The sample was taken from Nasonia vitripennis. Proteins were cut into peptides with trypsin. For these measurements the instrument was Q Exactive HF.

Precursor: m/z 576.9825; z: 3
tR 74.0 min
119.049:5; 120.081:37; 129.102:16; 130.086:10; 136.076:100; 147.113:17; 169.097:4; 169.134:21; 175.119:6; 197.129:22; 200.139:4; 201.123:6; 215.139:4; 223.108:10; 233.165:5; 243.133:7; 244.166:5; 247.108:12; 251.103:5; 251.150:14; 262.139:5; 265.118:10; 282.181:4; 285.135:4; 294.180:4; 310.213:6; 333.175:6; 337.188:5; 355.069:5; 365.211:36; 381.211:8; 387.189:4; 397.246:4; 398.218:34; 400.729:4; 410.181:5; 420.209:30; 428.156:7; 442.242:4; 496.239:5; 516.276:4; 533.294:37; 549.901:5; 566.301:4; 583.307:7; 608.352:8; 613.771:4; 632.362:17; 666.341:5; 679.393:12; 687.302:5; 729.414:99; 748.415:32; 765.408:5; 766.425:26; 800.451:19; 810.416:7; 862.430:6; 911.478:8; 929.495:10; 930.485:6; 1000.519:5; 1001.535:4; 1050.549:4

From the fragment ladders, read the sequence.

The precursor, m/z 576.9825 with charge state 3+, has neutral mass 1727.926 Da.

For the y series, read from the C-terminus and start from water plus a proton (19.018):
y1 147.113: +128.095 = K
y2 262.139: +115.026 = D
y3 333.175: +71.036 = A
y4 420.209: +87.034 = S
y5 533.294: +113.085 = L/I
y6 632.362: +99.068 = V
y7 729.414: +97.052 = P
y8 800.451: +71.037 = A
y10 1050.549: +250.098 = perhaps S + Y (order unknown)
From the end of the y ladder to the whole peptide (MH+): 678.38 = a gap that this step does not resolve

The b series is read from the N-terminus and starts from a proton (1.007):
b2 251.150: +250.143 = perhaps H + L/I (order unknown)
b3 398.218: +147.068 = F
b5 608.352: +210.134 = perhaps L/I + P (order unknown)
b6 679.393: +71.041 = A
b7 766.425: +87.032 = S
b8 929.495: +163.070 = Y
b9 1000.519: +71.024 = A

That gives [250.143]F[210.134]ASYAPVLSADK; these steps do not settle the rest. Each L may be isoleucine.

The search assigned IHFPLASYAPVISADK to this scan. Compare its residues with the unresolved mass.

The gap of 250.143 is IH, calculated 250.143.
The gap of 210.134 is PL, calculated 210.137.
Whole peptide: calculated 1727.925 Da, measured 1727.926.

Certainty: confident
Assignments:
m/z 147.113: y1
m/z 262.139: y2
m/z 333.175: y3
m/z 420.209: y4
m/z 533.294: y5
m/z 632.362: y6
m/z 729.414: y7
m/z 365.211: y7^2+
m/z 800.451: y8
m/z 400.729: y8^2+
m/z 1050.549: y10
m/z 251.150: b2
m/z 398.218: b3
m/z 608.352: b5
m/z 679.393: b6
m/z 766.425: b7
m/z 929.495: b8
m/z 1000.519: b9
m/z 129.102: y1-18
m/z 130.086: y1-17
m/z 748.415: b7-18
m/z 911.478: b8-18
m/z 169.097: int. AP
m/z 169.134: int. PV-28
m/z 197.129: int. PV
m/z 201.123: int. IS
m/z 223.108: int. SY-28
m/z 251.103: int. SY
m/z 282.181: int. PLA
m/z 285.135: int. HF
m/z 310.213: int. PVI
m/z 387.189: int. ISAD
m/z 397.246: int. PVIS
m/z 583.307: int. PVISAD
m/z 120.081: Imm-F
m/z 136.076: Imm-Y